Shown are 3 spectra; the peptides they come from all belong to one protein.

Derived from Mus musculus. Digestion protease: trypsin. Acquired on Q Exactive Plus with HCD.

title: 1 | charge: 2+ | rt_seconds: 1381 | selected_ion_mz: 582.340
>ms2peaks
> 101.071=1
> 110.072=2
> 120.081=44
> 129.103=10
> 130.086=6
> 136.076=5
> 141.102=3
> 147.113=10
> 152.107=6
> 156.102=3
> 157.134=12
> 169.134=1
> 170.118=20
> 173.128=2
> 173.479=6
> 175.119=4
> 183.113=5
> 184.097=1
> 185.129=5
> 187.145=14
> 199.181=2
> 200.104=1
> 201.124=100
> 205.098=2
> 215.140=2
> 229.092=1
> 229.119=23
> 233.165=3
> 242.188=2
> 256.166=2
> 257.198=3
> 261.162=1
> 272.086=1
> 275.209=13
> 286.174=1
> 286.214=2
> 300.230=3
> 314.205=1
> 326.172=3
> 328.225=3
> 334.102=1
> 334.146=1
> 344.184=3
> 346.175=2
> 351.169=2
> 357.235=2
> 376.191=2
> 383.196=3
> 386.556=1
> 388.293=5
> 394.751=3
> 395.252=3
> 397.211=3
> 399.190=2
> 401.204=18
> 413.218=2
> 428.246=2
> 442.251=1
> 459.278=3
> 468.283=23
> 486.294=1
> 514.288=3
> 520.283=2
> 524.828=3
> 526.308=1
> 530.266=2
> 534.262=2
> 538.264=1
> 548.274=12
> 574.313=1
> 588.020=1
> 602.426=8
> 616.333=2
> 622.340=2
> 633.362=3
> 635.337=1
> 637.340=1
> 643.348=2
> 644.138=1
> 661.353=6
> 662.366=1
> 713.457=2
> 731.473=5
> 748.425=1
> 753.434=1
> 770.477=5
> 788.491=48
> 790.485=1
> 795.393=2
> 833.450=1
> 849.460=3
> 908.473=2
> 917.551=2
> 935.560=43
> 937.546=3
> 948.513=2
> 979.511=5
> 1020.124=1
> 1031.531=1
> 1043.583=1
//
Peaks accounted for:
147.113	y1 +K
275.209	y2 +K
388.293	y3 +I
602.426	y4 +K[hydroxyisobutyryl]
731.473	y5 +E
788.491	y6 +G
394.751	y6(2+)
935.560	y7 +F
468.283	y7(2+)
524.828	y8(2+) +L
229.119	b2 +DL
376.191	b3 +F
129.103	y1-H2O
130.086	y1-NH3
257.198	y2-H2O
713.457	y5-H2O
357.235	y5-H2O(2+)
770.477	y6-H2O
917.551	y7-H2O
459.278	y7-H2O(2+)
201.124	a2
205.098	int(FG)
233.165	int(LF-CO)
242.188	int(IK)
261.162	int(LF)
300.230	int(K[hydroxyisobutyryl]I-CO)
326.172	int(EK[hydroxyisobutyryl]-H2O)
328.225	int(K[hydroxyisobutyryl]I)
344.184	int(EK[hydroxyisobutyryl])
383.196	int(GEK[hydroxyisobutyryl]-H2O)
401.204	int(GEK[hydroxyisobutyryl])
514.288	int(GEK[hydroxyisobutyryl]I)
548.274	int(FGEK[hydroxyisobutyryl])
120.081	immonium F
Candidate: DLFGEK[hydroxyisobutyryl]IKK
P(correct): 0.90

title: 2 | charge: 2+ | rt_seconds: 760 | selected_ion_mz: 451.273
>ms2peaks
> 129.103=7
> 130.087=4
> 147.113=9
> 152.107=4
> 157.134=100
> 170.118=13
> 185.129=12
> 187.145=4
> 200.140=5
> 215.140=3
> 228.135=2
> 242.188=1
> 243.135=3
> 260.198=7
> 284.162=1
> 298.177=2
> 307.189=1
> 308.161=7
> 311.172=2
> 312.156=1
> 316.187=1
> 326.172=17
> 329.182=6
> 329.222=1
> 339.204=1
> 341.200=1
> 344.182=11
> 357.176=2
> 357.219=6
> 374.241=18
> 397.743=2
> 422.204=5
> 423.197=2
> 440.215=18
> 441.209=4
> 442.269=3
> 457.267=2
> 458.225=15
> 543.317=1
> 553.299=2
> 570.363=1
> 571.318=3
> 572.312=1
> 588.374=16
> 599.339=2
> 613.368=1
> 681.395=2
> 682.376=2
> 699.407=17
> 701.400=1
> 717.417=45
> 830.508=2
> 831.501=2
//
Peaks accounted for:
147.113	y1 +K
260.198	y2 +L
374.241	y3 +N
588.374	y4 +K[hydroxyisobutyryl]
717.417	y5 +E
830.508	y6 +I
185.129	b2 +AI
129.103	y1-H2O
130.087	y1-NH3
242.188	y2-H2O
357.219	y3-NH3
570.363	y4-H2O
699.407	y5-H2O
157.134	a2
442.269	precursor-H2O(2+)
200.140	int(NL-CO)
215.140	int(IE-CO)
228.135	int(NL)
243.135	int(IE)
316.187	int(EK[hydroxyisobutyryl]-CO)
326.172	int(EK[hydroxyisobutyryl]-H2O)
329.182	int(K[hydroxyisobutyryl]N)
344.182	int(EK[hydroxyisobutyryl])
440.215	int(EK[hydroxyisobutyryl]N-H2O)
457.267	int(IEK[hydroxyisobutyryl])
458.225	int(EK[hydroxyisobutyryl]N)
Candidate: AIEK[hydroxyisobutyryl]NLK
P(correct): 0.90

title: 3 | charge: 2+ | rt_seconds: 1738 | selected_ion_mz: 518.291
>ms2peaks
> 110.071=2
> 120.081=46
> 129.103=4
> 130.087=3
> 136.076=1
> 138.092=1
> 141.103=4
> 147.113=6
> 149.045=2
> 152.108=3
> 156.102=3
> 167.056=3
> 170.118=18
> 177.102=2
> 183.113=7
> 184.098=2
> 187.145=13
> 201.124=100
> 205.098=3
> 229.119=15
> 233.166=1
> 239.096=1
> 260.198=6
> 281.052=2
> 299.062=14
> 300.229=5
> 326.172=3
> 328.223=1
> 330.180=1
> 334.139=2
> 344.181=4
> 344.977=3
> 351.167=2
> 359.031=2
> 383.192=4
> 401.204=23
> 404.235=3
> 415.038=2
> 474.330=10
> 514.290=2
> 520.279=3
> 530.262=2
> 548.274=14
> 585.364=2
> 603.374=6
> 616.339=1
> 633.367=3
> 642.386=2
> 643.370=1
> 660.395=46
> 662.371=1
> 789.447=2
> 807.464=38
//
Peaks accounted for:
147.113	y1 +K
260.198	y2 +I
474.330	y3 +K[hydroxyisobutyryl]
603.374	y4 +E
660.395	y5 +G
807.464	y6 +F
404.235	y6(2+)
229.119	b2 +DL
129.103	y1-H2O
130.087	y1-NH3
585.364	y4-H2O
642.386	y5-H2O
643.370	y5-NH3
789.447	y6-H2O
201.124	a2
177.102	int(FG-CO)
205.098	int(FG)
300.229	int(K[hydroxyisobutyryl]I-CO)
326.172	int(EK[hydroxyisobutyryl]-H2O)
328.223	int(K[hydroxyisobutyryl]I)
334.139	int(FGE)
344.181	int(EK[hydroxyisobutyryl])
383.192	int(GEK[hydroxyisobutyryl]-H2O)
401.204	int(GEK[hydroxyisobutyryl])
514.290	int(GEK[hydroxyisobutyryl]I)
548.274	int(FGEK[hydroxyisobutyryl])
120.081	immonium F
Candidate: DLFGEK[hydroxyisobutyryl]IK
P(correct): 0.90

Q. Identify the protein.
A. Guanine nucleotide-binding protein G(o) subunit alpha (Gnao1, P18872).

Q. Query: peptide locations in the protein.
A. AIEKNLK (18-24), DLFGEKIK (273-280), DLFGEKIKK (273-281).

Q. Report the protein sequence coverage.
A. The peptides include 16 of the 354 residues of the protein (5%).